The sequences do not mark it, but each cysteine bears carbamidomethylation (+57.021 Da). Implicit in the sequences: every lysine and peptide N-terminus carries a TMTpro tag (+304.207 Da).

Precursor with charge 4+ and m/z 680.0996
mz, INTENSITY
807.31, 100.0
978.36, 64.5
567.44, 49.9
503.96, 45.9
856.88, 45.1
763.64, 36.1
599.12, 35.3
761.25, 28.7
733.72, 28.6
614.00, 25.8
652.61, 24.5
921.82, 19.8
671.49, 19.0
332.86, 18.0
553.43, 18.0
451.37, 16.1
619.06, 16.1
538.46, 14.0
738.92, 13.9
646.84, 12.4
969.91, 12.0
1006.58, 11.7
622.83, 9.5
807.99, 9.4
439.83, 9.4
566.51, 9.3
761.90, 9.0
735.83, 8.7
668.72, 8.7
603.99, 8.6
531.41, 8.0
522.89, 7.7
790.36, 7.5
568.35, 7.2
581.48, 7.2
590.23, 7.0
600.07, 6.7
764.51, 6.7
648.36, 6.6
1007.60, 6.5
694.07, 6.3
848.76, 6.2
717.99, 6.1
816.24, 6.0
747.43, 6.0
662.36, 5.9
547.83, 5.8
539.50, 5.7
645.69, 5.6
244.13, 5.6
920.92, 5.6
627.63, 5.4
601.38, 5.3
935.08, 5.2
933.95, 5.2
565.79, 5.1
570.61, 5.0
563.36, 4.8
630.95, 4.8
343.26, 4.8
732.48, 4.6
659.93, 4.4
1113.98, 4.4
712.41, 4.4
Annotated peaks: 790.36 (y6), 619.06 (y10(2+)), 733.72 (y12(2+)), 807.31 (y13(2+)), 538.46 (y13(3+)), 856.88 (y14(2+)), 978.36 (y16(2+)), 652.61 (y16(3+)), 567.44 (b2), 332.86 (b3(2+)), 763.64 (b4), 1006.58 (b6), 503.96 (b6(2+)), 553.43 (b7(2+)), 732.48 (b10-H2O(2+)), 568.35 (b2 13C), 764.51 (b4 13C), 1007.60 (b6 13C)
ID: DFPVNEVFTQFLADNHHQVR, very high
Molecular formula: C117[13C]7H182N32[15N]2O35
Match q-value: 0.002
Protein match: Serine-protein kinase ATM (ATM, Q13315)
Taxon: Homo sapiens
Neutral mass: 2716.369 Da
Stretches of unproven order: D1-F2, N5-E6, T9-Q10, F11-D14, N15-R20

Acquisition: The sample was prepared from Homo sapiens. Sample details: strain: HEK293T; material: cell lysate, soluble fraction after heating; treatment: thermal gradient 42-62 °C (PISA). Proteolysis was carried out with trypsin. Fragmentation was carried out by CID, with Orbitrap Eclipse as the instrument. The fragment scans are low resolution (about ±0.5 m/z).